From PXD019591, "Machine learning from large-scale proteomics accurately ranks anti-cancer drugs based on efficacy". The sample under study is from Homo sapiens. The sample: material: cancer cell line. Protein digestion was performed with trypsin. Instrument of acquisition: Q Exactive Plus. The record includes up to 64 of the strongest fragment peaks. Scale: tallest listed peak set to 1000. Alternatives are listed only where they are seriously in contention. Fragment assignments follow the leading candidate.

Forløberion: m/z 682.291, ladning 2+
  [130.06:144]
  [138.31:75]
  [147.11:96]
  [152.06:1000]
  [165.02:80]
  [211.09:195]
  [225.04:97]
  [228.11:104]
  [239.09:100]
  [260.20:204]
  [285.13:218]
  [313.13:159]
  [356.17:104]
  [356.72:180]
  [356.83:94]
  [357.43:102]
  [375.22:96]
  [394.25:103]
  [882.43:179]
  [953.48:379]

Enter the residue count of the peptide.
Peptide length = 11 residues.

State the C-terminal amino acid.
The residue is lysine (K).

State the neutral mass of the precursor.
1362.567 Da, i.e. (m/z − 1.00728) × 2.

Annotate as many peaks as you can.
147.11  y1 +K
260.20  y2 +L
375.22  y3 +D
882.43  y7
953.48  y8 +A
313.13  b3-H3PO4

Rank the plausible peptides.
- GS(+79.97)WAC(+57.02)SIFDLK | 99%

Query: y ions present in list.
y1, y2, y3, y7 and y8.

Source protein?
Dedicator of cytokinesis protein 7 (DOCK7, Q96N67), residues 189 to 199.

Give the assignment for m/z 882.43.
m/z 882.43: y7, the last 7 residues (CSIFDLK), charge 1+.